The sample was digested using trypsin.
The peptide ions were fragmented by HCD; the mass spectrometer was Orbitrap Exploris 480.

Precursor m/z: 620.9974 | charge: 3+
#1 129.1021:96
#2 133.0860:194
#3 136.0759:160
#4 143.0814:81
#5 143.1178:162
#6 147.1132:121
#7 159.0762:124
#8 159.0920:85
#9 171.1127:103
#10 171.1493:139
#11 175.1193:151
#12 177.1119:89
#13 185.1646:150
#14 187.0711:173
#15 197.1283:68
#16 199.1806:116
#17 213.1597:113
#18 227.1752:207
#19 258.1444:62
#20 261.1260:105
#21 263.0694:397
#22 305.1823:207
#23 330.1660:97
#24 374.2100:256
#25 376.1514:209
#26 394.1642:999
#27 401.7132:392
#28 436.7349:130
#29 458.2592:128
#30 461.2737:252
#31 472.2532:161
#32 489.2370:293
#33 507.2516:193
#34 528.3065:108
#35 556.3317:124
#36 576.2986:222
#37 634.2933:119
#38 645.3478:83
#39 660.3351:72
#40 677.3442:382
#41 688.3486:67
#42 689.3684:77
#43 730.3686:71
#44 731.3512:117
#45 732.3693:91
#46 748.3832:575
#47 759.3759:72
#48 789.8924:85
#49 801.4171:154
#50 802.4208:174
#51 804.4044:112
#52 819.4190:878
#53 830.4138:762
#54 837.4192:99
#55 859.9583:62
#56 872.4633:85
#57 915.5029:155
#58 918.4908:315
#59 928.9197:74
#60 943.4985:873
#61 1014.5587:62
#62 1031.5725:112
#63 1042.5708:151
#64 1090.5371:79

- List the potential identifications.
  * AAGYRDPVLVAATDGVGTK (very high)

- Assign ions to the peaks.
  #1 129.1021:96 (y1-18)
#2 133.0860:194 (none)
#3 136.0759:160 (imm(Y))
#4 143.0814:81 (b2)
#5 143.1178:162 (internal-VA-28)
#6 147.1132:121 (y1)
#7 159.0762:124 (internal-GT)
#8 159.0920:85 (none)
#9 171.1127:103 (internal-VA)
#10 171.1493:139 (none)
#11 175.1193:151 (none)
#12 177.1119:89 (none)
#13 185.1646:150 (internal-VL-28)
#14 187.0711:173 (none)
#15 197.1283:68 (internal-PV)
#16 199.1806:116 (none)
#17 213.1597:113 (internal-VL)
#18 227.1752:207 (none)
#19 258.1444:62 (internal-VGT)
#20 261.1260:105 (none)
#21 263.0694:397 (none)
#22 305.1823:207 (y3)
#23 330.1660:97 (none)
#24 374.2100:256 (none)
#25 376.1514:209 (none)
#26 394.1642:999 (none)
#27 401.7132:392 (none)
#28 436.7349:130 (none)
#29 458.2592:128 (none)
#30 461.2737:252 (y5)
#31 472.2532:161 (b9^2+)
#32 489.2370:293 (none)
#33 507.2516:193 (none)
#34 528.3065:108 (none)
#35 556.3317:124 (none)
#36 576.2986:222 (y6)
#37 634.2933:119 (b6)
#38 645.3478:83 (none)
#39 660.3351:72 (none)
#40 677.3442:382 (y7)
#41 688.3486:67 (none)
#42 689.3684:77 (none)
#43 730.3686:71 (y8-18)
#44 731.3512:117 (b7)
#45 732.3693:91 (none)
#46 748.3832:575 (y8)
#47 759.3759:72 (none)
#48 789.8924:85 (none)
#49 801.4171:154 (y9-18)
#50 802.4208:174 (a8)
#51 804.4044:112 (none)
#52 819.4190:878 (y9)
#53 830.4138:762 (b8)
#54 837.4192:99 (none)
#55 859.9583:62 (y17^2+)
#56 872.4633:85 (none)
#57 915.5029:155 (a9)
#58 918.4908:315 (y10)
#59 928.9197:74 (none)
#60 943.4985:873 (b9)
#61 1014.5587:62 (none)
#62 1031.5725:112 (y11)
#63 1042.5708:151 (b10)
#64 1090.5371:79 (none)

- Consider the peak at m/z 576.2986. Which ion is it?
  The peak at m/z 576.2986 comes from y6, that is, the last 6 residues (DGVGTK), charge 1+.

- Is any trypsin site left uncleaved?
  Uncut after R5; total 1.